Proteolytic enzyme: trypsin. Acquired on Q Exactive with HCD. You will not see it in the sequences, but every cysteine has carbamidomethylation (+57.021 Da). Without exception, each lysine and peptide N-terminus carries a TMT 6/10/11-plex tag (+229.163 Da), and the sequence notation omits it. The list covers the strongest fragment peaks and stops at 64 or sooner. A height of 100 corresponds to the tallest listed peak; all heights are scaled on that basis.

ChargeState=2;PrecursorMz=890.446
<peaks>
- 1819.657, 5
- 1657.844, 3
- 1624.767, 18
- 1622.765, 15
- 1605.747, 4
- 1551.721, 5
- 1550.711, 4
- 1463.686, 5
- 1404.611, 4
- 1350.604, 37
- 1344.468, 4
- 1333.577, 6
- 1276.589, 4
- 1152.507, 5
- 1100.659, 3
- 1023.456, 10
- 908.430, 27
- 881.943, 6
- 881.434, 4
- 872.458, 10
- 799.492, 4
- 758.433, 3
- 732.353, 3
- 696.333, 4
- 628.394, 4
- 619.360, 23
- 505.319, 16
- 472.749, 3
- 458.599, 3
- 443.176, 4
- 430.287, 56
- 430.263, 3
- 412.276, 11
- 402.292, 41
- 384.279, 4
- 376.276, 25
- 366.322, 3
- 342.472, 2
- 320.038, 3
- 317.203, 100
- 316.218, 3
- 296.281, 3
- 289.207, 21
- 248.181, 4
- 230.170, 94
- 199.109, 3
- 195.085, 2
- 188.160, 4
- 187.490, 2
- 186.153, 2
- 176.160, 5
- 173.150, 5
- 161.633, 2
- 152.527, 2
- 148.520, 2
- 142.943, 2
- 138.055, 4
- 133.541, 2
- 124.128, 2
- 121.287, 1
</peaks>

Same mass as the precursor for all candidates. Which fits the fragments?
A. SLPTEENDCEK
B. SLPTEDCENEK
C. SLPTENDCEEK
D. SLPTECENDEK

B, sequence SLPTEDCENEK.

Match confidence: 0.99
Peak identities:
  199.109 internal-PT
  230.170 intact tag
  289.207 a1
  317.203 b1
  376.276 y1
  402.292 a2
  412.276 b2-H2O
  430.287 b2
  443.176 internal-PTED
  505.319 y2
  619.360 y3
  628.394 b4
  732.353 y10++
  872.458 b6
  881.434 prec-H2O++
  881.943 prec-NH3++
  908.430 y5
  1023.456 y6
  1152.507 y7
  1333.577 y9-NH3
  1350.604 y9
  1404.611 b10
  1463.686 y10